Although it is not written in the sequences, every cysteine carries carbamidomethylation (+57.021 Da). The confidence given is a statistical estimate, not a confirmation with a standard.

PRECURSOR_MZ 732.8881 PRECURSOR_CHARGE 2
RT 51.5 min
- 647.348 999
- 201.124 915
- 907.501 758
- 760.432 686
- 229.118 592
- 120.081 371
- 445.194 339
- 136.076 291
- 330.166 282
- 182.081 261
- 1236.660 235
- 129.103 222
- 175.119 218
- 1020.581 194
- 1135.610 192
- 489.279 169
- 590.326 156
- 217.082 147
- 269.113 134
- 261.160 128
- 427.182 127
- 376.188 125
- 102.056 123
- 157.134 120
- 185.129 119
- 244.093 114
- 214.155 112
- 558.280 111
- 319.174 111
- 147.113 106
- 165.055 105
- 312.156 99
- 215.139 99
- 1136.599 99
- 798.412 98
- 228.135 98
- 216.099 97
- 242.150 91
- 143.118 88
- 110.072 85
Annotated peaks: 175.12 is y1, 319.17 is y3, 489.28 is y5, 590.33 is y6, 647.35 is y7, 760.43 is y8, 907.50 is y9, 1020.58 is y10, 1135.61 is y11, 1236.66 is y12, 229.12 is b2, 330.17 is b3, 445.19 is b4, 558.28 is b5, 312.16 is b3-H2O, 427.18 is b4-H2O, 201.12 is a2, 215.14 is int. IT, 216.10 is int. GTG, 217.08 is int. TD, 228.14 is int. GLG, 261.16 is int. LF, 376.19 is int. DLF, 120.08 is Imm-F
Assignment: DITDLFLGTGLGSR
Assignment confidence: almost certain, 99%
Alternatives: none close
Calculated mass: 1463.7620 Da | Mass error: -0.2 ppm | Bond coverage: 10 of 13 | Order taken from the database: D1-I2, G10-L11, G12-S13

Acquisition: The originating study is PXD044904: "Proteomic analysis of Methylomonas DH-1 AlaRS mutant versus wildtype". The sample material stems from Methylomonas sp. Cell lysate proteins (100 µg) in TEAB reduced with DTT, alkylated with IAA, trypsin-digested, desalted on Oasis HLB; nanoLC on PepMap C18 50 cm, 130 min gradient; Q Exactive Plus positive mode, data-dependent top 12. Sample conditions: strain: DH-1; material: cells; medium: nitrate mineral salts medium with 20% methane. The peptides come from proteins digested with trypsin. Acquired on Q Exactive Plus with HCD.